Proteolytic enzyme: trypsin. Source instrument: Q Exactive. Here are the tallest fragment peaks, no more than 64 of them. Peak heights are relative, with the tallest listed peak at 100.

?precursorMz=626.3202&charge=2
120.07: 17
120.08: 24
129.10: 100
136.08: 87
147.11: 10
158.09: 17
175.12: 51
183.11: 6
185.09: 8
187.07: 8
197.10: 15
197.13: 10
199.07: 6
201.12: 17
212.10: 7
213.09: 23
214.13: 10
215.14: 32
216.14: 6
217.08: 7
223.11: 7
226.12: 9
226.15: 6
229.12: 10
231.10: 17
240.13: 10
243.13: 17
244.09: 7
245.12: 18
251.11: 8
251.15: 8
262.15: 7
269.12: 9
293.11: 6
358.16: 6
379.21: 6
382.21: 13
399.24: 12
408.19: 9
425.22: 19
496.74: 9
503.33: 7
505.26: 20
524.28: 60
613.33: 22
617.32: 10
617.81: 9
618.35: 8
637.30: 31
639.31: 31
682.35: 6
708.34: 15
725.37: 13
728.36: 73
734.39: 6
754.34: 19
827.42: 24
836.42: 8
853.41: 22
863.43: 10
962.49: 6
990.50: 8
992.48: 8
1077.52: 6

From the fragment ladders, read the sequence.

The precursor at m/z 626.3202 with charge 2+ has a neutral mass of 1250.626 Da.

y fragments, read from the C-terminus, starting with one water and one proton (19.018):
y1 175.12: +156.10 = R
y2 262.15: +87.03 = S
y3 425.22: +163.07 = Y
y4 524.28: +99.06 = V
y5 639.31: +115.03 = D
y6 754.34: +115.03 = D
y7 853.41: +99.07 = V
Last y -> MH+ (whole peptide): 398.22 = a stretch that the mass alone does not identify

b series (read from the N-terminus; start 1.007, a proton):
b2 243.13: +242.12 = perhaps E + L/I, or K + N (order unknown)
b3 399.24: +156.11 = R
b5 613.33: +214.09 = perhaps D + V (order unknown)
b6 728.36: +115.03 = D
b7 827.42: +99.06 = V
b8 990.50: +163.08 = Y
b9 1077.52: +87.02 = S
Gap from the last b ion to MH+ - H2O: 156.10 = R

Together the steps give <gap 242.12>RVDDVYSR, with each open stretch written as its mass.

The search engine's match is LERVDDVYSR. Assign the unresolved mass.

LE weighs 242.127, for the gap of 242.12.
The whole peptide comes to 1250.626 Da, against 1250.626 measured.

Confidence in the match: 99%
Peak assignments: imm. Y 136.08; b6 728.36; y4 524.28; y1 175.12; a2 215.14; y5 639.31; b7 827.42; y7 853.41; b5 613.33; y8 2+ 505.26; y3 425.22; y6 754.34; y2-NH3 245.12; y1-NH3 158.09; b2 243.13; b3-NH3 382.21; b3 399.24; precursor-H2O 2+ 617.32; y3-NH3 408.19; y8-NH3 2+ 496.74; precursor-NH3 2+ 617.81; y8-NH3 992.48; b8 990.50; y2 262.15; b9 1077.52